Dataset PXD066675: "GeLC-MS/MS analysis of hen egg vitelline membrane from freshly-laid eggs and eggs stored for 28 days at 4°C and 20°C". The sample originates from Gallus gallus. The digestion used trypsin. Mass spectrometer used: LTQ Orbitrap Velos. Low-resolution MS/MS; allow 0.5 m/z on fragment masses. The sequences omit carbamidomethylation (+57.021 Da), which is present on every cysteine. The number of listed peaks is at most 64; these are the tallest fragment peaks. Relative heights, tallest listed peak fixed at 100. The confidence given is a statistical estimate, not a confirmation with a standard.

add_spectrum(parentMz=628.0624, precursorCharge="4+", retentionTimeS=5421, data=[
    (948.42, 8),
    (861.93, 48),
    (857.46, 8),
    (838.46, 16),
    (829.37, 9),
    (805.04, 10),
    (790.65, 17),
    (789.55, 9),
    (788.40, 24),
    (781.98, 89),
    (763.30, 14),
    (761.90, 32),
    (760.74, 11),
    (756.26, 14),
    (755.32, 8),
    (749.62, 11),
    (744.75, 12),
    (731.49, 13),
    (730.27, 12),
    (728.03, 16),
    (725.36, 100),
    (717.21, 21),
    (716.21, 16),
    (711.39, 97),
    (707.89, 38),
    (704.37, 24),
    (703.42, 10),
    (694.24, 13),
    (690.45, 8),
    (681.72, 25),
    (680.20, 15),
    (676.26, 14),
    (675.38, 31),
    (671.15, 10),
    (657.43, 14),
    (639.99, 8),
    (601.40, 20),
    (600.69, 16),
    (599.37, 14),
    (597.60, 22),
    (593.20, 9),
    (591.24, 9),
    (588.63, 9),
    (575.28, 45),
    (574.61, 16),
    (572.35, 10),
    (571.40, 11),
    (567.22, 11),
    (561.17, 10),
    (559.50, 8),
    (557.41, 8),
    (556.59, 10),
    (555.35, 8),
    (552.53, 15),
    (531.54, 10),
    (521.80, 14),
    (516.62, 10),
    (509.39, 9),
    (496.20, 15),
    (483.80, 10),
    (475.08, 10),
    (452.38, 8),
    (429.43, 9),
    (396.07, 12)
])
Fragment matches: 509.39 = y4; 790.65 = y7 +PAI; 681.72 = y12(2+); 725.36 = y13(2+) +S; 861.93 = y15(2+) +CL; 675.38 = b6; 788.40 = b7 +I; 948.42 = b8 +C; 676.26 = b6 13C; 789.55 = b7 13C
Top candidate: MDDPSEICLSEEISIPAIPHKK
Est. probability: 99%
Competing matches: -
Mods: only the fixed ones
Mass error: -1.4 ppm
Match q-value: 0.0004
Order not fixed by the main ion series: M1-E6, E11-I15, P16-I18, P19-K22